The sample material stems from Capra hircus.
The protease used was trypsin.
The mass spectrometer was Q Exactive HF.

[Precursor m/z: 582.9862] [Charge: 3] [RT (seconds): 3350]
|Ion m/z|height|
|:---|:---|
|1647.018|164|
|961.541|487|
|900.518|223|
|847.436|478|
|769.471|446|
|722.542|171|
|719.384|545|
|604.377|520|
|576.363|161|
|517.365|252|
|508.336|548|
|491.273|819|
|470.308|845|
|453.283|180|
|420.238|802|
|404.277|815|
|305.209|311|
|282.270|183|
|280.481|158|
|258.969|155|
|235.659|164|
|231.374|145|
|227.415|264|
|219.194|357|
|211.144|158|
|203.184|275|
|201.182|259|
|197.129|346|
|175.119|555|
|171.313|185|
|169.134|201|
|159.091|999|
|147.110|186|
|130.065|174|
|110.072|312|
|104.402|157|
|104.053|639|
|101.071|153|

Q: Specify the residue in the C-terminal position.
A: Arginine, written R.

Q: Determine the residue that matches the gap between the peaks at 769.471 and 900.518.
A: That is a gap of 131.047, so it matches methionine (M) (residue mass 131.040).

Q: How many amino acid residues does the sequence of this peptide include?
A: The peptide is 12 residues long.

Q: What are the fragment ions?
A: 175.12 y1 | 470.31 y4 | 235.66 y4 2+ | 769.47 y6 | 900.52 y7 | 420.24 b1 | 491.27 b2 | 719.38 b4 | 847.44 b5 | 453.28 y4-NH3 | 576.36 a3 | 169.13 internal-PV-CO | 197.13 internal-PV | 211.14 internal-LP | 101.07 immonium Q | 104.05 immonium M | 159.09 immonium W

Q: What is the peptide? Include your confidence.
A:
1. [iTRAQ8plex]-DAIDQMWLPVVR: 0.99